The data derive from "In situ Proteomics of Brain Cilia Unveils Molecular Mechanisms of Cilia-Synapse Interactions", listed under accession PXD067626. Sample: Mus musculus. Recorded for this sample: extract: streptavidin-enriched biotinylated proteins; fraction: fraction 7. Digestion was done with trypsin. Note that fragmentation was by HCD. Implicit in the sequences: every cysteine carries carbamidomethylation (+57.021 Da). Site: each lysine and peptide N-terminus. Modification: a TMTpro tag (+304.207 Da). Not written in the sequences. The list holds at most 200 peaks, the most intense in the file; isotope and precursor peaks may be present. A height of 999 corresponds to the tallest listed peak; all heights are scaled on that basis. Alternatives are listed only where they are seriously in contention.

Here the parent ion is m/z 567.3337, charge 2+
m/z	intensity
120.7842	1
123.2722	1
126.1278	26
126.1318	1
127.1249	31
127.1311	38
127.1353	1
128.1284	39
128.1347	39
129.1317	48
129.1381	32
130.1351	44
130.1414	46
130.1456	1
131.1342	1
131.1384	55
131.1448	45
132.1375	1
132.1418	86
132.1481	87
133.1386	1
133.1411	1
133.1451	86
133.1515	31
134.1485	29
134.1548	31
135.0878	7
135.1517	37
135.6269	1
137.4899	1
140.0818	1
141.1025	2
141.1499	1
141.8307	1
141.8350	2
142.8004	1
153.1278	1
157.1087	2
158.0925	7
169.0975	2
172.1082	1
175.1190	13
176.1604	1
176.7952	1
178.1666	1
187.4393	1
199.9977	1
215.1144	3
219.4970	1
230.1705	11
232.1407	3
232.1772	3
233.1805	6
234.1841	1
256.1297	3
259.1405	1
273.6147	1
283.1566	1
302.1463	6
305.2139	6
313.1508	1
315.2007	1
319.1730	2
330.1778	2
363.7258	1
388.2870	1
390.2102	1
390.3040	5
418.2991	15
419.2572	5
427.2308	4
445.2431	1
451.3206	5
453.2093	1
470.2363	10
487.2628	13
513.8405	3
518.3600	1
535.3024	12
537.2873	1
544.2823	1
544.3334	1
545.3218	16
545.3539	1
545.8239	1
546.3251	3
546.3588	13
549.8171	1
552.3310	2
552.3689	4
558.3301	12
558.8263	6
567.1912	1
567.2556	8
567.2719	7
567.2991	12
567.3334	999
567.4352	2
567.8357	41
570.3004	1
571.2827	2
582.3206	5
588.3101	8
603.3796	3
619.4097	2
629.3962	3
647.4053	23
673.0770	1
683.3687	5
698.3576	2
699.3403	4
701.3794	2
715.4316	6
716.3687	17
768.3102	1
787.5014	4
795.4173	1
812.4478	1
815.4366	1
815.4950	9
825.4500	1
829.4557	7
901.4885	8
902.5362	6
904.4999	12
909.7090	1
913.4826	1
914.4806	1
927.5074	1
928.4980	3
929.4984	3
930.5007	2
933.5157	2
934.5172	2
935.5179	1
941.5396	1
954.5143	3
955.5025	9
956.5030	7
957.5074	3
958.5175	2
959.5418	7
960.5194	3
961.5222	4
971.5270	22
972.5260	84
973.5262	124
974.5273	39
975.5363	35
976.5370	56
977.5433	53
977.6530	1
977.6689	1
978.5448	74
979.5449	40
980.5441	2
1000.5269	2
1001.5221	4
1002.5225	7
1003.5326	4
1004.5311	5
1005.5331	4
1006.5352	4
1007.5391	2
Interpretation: LQTPASGR (confidence 99%)
Modified residues: only the fixed ones
Molecular formula: C42[13C]7H85N13[15N]2O15
Theoretical neutral mass: 1132.6525 Da
Explained intensity: 72%
Bond coverage: 7 of 7
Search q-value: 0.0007
Organism: Mus musculus
Annotated peaks:
567.3334	prec++
132.1481	reporter ion
133.1451	reporter ion
132.1418	reporter ion
131.1384	reporter ion
129.1317	reporter ion
130.1414	reporter ion
131.1448	reporter ion
130.1351	reporter ion
567.8357	prec++ 13C
128.1284	reporter ion
128.1347	reporter ion
127.1311	reporter ion
135.1517	reporter ion
129.1381	reporter ion
134.1548	reporter ion
127.1249	reporter ion
133.1515	reporter ion
134.1485	reporter ion
126.1278	reporter ion
647.4053	b3
716.3687	y7
418.2991	b1
487.2628	y5
546.3588	b2
175.1190	y1
558.3301	prec-H2O++
470.2363	y5-NH3
815.4950	b5
588.3101	y6
959.5418	b7
158.0925	y1-NH3
302.1463	y3-NH3
305.2139	intact tag
390.3040	a1
699.3403	y7-NH3
787.5014	a5
215.1144	y2-NH3
629.3962	b3-H2O
256.1297	internal-PAS
232.1407	y2
157.1087	y1-H2O
571.2827	y6-NH3
619.4097	a3
698.3576	y7-H2O
319.1730	y3
133.1411	reporter ion
941.5396	b7-H2O
570.3004	y6-H2O
518.3600	a2
313.1508	internal-PASG
132.1375	reporter ion
390.2102	y4
133.1386	reporter ion
130.1456	reporter ion
127.1353	reporter ion
126.1318	reporter ion
131.1342	reporter ion